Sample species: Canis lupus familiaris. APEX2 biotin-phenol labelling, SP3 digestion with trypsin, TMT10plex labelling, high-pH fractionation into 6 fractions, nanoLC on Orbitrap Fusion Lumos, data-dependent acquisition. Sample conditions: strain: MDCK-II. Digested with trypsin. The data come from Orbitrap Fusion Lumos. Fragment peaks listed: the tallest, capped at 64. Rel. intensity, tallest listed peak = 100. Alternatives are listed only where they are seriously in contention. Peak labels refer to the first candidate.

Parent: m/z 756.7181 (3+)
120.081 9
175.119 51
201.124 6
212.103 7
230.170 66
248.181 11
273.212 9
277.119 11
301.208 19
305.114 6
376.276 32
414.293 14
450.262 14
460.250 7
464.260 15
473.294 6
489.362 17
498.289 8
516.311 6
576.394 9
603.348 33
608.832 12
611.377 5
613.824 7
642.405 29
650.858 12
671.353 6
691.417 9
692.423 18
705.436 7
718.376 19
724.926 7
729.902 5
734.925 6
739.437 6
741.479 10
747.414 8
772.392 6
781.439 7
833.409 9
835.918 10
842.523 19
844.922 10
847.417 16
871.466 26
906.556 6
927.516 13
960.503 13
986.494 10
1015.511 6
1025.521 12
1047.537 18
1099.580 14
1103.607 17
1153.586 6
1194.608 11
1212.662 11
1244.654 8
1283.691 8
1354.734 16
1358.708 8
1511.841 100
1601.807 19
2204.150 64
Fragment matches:
120.081  F immonium
175.119  y1
230.170  cleaved tag
464.260  b6 2+
498.289  b2-NH3
516.311  y4
603.348  y5
718.376  y6
781.439  b5-NH3
833.409  b12 2+
847.417  y7
927.516  b6
960.503  y8
1047.537  y9
1194.608  y10
1244.654  b9-CH4SO
1601.807  b12-CH4SO
Ranking:
- [+229.1629]-ERPVSEM[+15.9949]FSLEDSIVER, 99%
PTMs: a TMT 6/10/11-plex tag on the N-terminus and oxidation on M7 | Molecular formula: C94[13C]4H159N24[15N]O34S | Mass error: +0.8 ppm | Intensity explained: 33% | Bond coverage: 9 of 16 | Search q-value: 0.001 | Observed mass: 2267.132 Da | Residues the ladder does not order: E1-E6, I14-E16